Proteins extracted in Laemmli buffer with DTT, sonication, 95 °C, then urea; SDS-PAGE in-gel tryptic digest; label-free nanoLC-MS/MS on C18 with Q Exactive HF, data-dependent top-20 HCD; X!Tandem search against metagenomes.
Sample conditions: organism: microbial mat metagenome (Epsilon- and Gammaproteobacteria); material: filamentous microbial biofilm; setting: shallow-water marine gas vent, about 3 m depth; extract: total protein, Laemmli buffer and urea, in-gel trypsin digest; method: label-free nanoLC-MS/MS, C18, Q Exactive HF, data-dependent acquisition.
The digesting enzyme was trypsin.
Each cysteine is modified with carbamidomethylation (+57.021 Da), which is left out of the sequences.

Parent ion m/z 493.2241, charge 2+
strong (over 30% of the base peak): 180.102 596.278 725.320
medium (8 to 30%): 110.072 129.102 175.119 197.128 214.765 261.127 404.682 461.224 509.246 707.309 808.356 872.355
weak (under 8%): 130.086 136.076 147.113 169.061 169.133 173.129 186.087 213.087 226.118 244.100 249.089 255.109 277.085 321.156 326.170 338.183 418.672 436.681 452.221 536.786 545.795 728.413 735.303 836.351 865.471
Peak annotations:
y6 725.32
y5 596.28
precursor-CH4SO²⁺ 461.22
y7-CH4SO²⁺ 404.68
y6-H2O 707.31
y7-CH4SO 808.36
y4 509.25
b2-CH4SO 197.13
y7 872.36
b2 261.13
y1 175.12
y3 452.22
b3-CH4SO 326.17
internal M[Oxidation]E 277.09
y2-NH3 321.16
y2 338.18
y7²⁺ 436.68
internal M[Oxidation]E-CO 249.09
immonium Y 136.08
Call: LM[Oxidation]ESGNYR, probability 99%
PTMs: oxidation on M2
Formula: C40H64N12O15S
Calculated mass: 984.4335 Da
Backbone bonds with an ion: 7 of 7
Residues the ladder does not order: none